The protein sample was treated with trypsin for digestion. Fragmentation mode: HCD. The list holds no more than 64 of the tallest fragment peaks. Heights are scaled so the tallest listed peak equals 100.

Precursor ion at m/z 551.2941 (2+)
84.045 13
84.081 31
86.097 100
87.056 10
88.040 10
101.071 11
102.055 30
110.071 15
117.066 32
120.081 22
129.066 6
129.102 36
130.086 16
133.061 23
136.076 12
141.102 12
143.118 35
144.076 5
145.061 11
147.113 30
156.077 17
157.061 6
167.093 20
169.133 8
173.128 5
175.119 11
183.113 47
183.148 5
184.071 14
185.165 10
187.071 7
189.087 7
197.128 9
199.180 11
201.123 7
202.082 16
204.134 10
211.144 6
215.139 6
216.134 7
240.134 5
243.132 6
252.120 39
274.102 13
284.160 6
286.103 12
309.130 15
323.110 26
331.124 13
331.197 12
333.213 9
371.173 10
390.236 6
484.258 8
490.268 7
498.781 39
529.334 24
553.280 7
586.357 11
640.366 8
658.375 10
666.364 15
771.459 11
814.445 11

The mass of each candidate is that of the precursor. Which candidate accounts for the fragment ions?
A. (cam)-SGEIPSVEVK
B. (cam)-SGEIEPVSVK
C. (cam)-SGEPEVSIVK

B, i.e. (cam)-SGEIEPVSVK. Matching the b and y ions to the spectrum gives 6 for A, 8 for B and 5 for C.

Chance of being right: 85%
Assigned peaks:
147.113: y1
333.213: y3
529.334: y5
658.375: y6
771.459: y7
145.061: b1
202.082: b2
331.124: b3
129.102: y1-H2O
130.086: y1-NH3
640.366: y6-H2O
184.071: b2-H2O
117.066: a1
284.160: internal PVS
84.045: E-H2O immonium
84.081: K-NH3 immonium
86.097: L/I immonium
102.055: E immonium